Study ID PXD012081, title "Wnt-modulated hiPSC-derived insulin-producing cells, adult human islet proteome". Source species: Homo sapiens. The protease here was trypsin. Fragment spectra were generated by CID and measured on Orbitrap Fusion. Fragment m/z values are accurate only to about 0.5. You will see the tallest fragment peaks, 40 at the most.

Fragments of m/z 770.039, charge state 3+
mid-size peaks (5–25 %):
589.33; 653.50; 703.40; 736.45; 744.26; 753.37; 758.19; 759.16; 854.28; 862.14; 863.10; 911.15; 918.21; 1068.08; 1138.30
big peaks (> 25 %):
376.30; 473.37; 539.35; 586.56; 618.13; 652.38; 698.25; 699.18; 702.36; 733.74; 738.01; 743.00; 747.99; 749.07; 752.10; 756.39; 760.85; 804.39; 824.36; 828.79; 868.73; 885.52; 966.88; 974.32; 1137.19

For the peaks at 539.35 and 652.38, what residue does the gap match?
A gap of 113.03 fits leucine or isoleucine (L/I), residue mass 113.08.

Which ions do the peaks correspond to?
[(376.30, "y1"), (539.35, "y2"), (652.38, "y3"), (824.36, "y5"), (586.56, "y8++"), (589.33, "b3"), (702.36, "b4"), (618.13, "b8++"), (743.00, "b10++"), (828.79, "b12++"), (885.52, "b13++"), (966.88, "b14++"), (733.74, "b10-H2O++"), (703.40, "b4 isotope")]

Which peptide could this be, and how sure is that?
(tmt)-DPFLC(cam)C(cam)DPYSGDLYK(tmt)
Posterior probability: 99%

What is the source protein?
Kelch repeat and BTB domain-containing protein 6 (KBTBD6, Q86V97), residues 354 to 368.

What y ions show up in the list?
y1, y2, y3, y5 and y8.

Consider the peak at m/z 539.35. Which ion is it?
m/z 539.35, ion y2, the last 2 residues (YK), charge 1+.